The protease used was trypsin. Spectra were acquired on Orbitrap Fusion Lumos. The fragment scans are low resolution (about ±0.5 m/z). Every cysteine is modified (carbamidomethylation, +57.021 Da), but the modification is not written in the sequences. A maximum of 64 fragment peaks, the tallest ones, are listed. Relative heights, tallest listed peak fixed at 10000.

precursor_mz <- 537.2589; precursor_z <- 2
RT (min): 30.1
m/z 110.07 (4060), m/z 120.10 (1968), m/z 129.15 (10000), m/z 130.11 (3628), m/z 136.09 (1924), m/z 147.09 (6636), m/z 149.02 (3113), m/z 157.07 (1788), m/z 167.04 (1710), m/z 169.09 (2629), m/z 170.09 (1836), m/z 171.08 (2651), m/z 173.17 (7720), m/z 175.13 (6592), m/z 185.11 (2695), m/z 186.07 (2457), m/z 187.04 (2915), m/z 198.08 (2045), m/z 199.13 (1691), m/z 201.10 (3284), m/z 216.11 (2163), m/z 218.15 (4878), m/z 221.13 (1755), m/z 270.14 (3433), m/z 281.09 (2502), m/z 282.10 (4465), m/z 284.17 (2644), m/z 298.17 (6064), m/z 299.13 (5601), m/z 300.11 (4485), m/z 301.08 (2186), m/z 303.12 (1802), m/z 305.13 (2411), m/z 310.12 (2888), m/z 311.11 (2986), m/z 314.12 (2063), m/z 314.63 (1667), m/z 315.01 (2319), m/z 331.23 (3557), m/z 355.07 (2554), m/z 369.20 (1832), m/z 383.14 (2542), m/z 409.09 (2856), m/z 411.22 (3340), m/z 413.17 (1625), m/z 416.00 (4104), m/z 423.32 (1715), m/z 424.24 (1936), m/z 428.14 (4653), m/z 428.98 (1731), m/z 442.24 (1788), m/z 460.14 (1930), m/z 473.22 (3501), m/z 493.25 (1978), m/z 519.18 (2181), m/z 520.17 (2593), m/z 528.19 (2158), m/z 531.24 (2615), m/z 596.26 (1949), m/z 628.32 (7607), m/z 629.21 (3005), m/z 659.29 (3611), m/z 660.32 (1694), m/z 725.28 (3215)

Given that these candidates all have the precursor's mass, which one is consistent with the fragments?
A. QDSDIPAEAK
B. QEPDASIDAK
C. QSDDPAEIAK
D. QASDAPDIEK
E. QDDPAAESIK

C, peptide QSDDPAEIAK. Matched b and y ions: 7 for A, 7 for B, 9 for C, 3 for D and 4 for E.

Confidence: 0.99
Fragment matches:
mz,ion
129.15,y1-H2O
147.09,y1
198.08,b2-H2O
216.11,b2
218.15,y2
303.12,a3
314.12,b3-NH3
331.23,y3
428.14,b4-H2O
428.98,b4-H2O M+1
442.24,y4-H2O
460.14,y4
473.22,y9^2+
528.19,parent-H2O^2+
531.24,y5
596.26,b6-H2O
628.32,y6
629.21,y6 M+1
725.28,b7-H2O